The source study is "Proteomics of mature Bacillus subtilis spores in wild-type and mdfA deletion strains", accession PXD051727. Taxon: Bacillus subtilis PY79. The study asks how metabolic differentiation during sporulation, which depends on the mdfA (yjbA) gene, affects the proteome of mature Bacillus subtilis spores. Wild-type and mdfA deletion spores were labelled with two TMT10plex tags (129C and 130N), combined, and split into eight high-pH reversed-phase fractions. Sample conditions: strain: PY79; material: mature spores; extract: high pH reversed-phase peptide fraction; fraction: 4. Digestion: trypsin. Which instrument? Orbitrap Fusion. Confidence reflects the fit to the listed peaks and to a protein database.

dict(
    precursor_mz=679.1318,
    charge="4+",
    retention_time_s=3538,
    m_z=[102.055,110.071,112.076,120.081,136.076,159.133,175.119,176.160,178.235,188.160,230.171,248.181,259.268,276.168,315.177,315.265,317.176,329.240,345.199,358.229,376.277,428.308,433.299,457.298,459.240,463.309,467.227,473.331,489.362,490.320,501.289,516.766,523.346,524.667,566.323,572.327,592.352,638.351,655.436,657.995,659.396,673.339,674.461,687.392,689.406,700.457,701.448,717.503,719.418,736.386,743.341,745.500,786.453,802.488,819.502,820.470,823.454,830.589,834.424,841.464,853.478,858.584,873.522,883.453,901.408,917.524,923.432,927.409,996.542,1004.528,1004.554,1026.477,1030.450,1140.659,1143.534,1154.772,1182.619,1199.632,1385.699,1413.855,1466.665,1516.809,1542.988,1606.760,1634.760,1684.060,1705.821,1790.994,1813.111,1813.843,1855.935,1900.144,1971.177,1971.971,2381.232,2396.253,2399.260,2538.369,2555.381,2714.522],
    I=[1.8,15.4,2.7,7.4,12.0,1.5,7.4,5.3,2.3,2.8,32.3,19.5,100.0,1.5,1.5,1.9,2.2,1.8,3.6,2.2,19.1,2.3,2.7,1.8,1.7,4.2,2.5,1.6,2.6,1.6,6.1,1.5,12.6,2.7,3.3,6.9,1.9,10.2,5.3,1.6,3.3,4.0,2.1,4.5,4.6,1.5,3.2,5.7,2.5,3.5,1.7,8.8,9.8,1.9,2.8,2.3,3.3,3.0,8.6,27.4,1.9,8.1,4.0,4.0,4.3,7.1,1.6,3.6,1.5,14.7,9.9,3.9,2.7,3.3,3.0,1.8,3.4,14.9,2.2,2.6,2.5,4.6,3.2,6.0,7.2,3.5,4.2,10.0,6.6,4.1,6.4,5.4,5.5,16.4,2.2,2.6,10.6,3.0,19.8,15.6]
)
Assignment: [TMT6plex]-K[TMT6plex]SALPK[TMT6plex]EELESAFEYER (0.90)
Chemical formula: C114[13C]12H200N25[15N]3O37; Monoisotopic mass: 2712.4943 Da; Error: +1.4 ppm; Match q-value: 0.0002; Protein: Spore coat protein I (cotI, O34656); Measured neutral mass: 2712.498 Da; Stretches of unproven order: K1-S2, P5-E8, F13-E14, Y15-E16
Annotation: 102.055 [E immonium], 120.081 [F immonium], 136.076 [Y immonium], 175.119 [y1], 230.171 [cleaved tag], 467.227 [y3], 674.461 [b2], 717.503 [a3], 743.341 [y5], 745.500 [b3], 830.589 [a4], 858.584 [b4], 901.408 [y7], 1030.450 [y8], 1143.534 [y9], 1684.060 [b9], 1813.111 [b10], 1855.935 [y13], 1900.144 [b11], 1971.177 [b12]